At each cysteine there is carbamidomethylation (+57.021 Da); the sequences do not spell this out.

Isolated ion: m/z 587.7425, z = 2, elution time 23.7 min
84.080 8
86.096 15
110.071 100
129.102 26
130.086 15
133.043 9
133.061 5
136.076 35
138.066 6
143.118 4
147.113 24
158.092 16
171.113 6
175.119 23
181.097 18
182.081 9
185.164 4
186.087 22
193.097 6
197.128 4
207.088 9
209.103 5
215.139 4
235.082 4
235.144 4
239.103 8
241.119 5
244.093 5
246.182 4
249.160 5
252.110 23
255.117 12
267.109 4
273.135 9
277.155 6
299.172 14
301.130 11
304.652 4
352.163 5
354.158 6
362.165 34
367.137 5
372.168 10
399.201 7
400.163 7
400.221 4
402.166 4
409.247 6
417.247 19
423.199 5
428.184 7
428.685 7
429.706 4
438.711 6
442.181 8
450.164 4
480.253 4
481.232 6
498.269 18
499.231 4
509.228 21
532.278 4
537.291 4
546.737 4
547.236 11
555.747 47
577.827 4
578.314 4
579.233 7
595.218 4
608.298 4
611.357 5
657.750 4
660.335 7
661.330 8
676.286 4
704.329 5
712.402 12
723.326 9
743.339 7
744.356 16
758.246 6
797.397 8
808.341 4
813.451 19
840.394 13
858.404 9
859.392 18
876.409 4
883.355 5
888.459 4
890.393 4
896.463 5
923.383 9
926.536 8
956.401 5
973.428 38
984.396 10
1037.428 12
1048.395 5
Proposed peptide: HNDM[Oxidation]EDLER
Assignment confidence: high
Modifications: oxidation on M4
Theoretical neutral mass: 1173.4721 Da
Explained intensity: 34%
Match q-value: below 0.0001
Assigned peaks:
- 175.12: y(1)
- 417.25: y(3)
- 532.28: y(4)
- 808.34: y(6)
- 923.38: y(7)
- 1037.43: y(8)
- 252.11: b(2)
- 367.14: b(3)
- 758.25: b(6)
- 158.09: y(1)-NH3
- 400.22: y(3)-NH3
- 744.36: y(6)-CH4SO
- 973.43: y(8)-CH4SO
- 235.08: b(2)-NH3
- 555.75: precursor-CH4SO^2
- 579.23: precursor-NH3^2
- 86.10: imm L/I
- 110.07: imm H

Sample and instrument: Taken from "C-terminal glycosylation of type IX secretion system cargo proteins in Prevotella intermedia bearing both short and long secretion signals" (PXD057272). The sample under study is from Prevotella intermedia ATCC 25611 = DSM 20706. The study characterises C-terminal glycosylation and signal cleavage of type IX secretion system cargo proteins in Prevotella intermedia, which carry short or long C-terminal signal domains. Membrane and outer membrane vesicle fractions were partially deglycosylated, separated by SDS-PAGE into gel segments and analysed by LC-MS/MS; culture fluid proteins below 10 kDa were analysed to locate cleavage sites. Experimental condition: strain: ATCC 25611; medium: brain-heart infusion and tryptic soy broth with hemin, vitamin K and cysteine; time: 24 h growth. Protease for the digest: trypsin. Instrument used: Orbitrap Fusion Lumos.